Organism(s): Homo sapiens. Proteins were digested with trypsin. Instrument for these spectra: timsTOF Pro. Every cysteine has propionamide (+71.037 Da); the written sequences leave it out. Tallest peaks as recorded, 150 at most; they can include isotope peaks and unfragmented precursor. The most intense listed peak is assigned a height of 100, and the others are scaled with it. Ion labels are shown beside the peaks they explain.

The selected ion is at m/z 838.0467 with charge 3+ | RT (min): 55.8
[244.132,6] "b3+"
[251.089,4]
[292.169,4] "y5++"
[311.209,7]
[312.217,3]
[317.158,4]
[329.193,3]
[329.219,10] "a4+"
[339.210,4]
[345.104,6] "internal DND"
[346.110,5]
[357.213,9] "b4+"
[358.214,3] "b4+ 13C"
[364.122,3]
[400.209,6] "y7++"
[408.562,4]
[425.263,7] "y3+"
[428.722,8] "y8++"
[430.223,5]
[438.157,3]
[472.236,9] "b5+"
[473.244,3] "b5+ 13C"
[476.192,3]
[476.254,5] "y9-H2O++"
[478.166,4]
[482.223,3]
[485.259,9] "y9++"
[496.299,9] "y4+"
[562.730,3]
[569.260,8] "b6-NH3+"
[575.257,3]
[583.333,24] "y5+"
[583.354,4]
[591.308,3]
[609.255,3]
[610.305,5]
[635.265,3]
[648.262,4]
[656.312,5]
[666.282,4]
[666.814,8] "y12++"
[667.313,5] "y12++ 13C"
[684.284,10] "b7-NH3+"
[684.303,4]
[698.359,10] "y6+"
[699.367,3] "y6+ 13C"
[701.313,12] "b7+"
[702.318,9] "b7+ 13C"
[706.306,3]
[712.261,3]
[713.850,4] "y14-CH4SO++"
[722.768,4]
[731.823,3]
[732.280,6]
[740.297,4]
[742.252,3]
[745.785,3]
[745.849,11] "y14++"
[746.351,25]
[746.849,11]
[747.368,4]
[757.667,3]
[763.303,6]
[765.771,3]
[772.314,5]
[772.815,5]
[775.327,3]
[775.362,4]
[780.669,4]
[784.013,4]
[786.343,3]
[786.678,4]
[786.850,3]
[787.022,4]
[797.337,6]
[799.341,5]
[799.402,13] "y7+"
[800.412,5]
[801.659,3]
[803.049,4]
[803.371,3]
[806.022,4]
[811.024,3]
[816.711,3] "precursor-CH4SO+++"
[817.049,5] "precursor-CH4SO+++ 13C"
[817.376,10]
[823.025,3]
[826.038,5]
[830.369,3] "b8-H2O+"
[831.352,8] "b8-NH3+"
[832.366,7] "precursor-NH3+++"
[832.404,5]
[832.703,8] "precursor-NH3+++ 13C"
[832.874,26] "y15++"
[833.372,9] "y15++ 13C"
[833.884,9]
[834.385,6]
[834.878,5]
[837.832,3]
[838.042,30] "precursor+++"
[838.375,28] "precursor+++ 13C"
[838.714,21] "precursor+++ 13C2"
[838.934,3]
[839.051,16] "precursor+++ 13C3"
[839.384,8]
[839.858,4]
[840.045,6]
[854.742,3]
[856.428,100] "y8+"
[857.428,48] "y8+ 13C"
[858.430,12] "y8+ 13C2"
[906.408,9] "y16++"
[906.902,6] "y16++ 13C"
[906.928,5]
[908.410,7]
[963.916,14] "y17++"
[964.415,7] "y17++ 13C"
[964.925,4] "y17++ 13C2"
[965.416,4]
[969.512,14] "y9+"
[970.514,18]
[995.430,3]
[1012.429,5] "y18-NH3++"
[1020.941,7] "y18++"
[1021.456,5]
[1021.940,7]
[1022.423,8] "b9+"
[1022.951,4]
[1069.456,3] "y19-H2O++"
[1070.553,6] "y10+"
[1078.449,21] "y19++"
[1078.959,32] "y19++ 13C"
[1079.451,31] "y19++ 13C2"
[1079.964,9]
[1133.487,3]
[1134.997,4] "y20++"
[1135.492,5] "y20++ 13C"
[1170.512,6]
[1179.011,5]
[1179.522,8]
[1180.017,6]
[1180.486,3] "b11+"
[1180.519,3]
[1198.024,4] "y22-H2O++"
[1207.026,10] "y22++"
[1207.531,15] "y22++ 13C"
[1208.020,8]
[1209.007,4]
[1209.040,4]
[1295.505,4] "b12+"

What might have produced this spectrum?
VGSIDNDFCGTDM(ox)TIGTDSALHR (prob. 0.99)

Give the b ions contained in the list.
b3, b4, b5, b7, b9, b11 and b12.

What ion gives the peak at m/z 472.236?
m/z 472.236 is due to b5+, that is, the first 5 residues (VGSID), charge 1+.

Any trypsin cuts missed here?
No site was missed.

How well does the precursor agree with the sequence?
Referenced to the computed m/z of 838.0408, the error is +7.0 ppm.